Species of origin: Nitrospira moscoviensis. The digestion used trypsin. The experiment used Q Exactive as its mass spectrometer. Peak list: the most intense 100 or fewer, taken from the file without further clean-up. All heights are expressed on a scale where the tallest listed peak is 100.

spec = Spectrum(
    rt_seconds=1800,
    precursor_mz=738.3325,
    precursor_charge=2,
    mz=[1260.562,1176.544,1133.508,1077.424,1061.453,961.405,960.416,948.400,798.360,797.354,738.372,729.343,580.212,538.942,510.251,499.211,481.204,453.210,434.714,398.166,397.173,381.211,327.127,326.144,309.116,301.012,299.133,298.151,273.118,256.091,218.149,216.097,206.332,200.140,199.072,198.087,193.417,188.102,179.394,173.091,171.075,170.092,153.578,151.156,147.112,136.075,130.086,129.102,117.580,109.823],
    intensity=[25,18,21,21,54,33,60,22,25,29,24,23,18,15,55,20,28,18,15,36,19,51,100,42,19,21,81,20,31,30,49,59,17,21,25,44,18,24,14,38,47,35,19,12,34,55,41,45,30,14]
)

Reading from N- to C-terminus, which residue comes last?
Lysine, symbol K.

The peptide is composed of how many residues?
Number of residues: 14.

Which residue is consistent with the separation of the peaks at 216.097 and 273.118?
The gap amounts to 57.021; the matching residue is glycine (G) at residue mass 57.021.

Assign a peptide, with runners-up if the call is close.
QSGAATYTADEYAK, high

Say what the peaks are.
y1+ = 147.11, y2+ = 218.15, y3+ = 381.21, y4+ = 510.25, y7+ = 797.35, y8+ = 960.42, y12+ = 1260.56, b2+ = 216.10, b3+ = 273.12, y1-H2O+ = 129.10, y1-NH3+ = 130.09, y2-H2O+ = 200.14, b2-H2O+ = 198.09, b2-NH3+ = 199.07, b3-NH3+ = 256.09, b4-H2O+ = 326.14, b4-NH3+ = 327.13, b5-NH3+ = 398.17, b6-NH3+ = 499.21, b10-H2O+ = 948.40, a2+ = 188.10, int(AT) = 173.09, Imm-Y = 136.08, y7+ M+1 = 798.36

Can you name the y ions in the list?
y1, y2, y3, y4, y7, y8 and y12.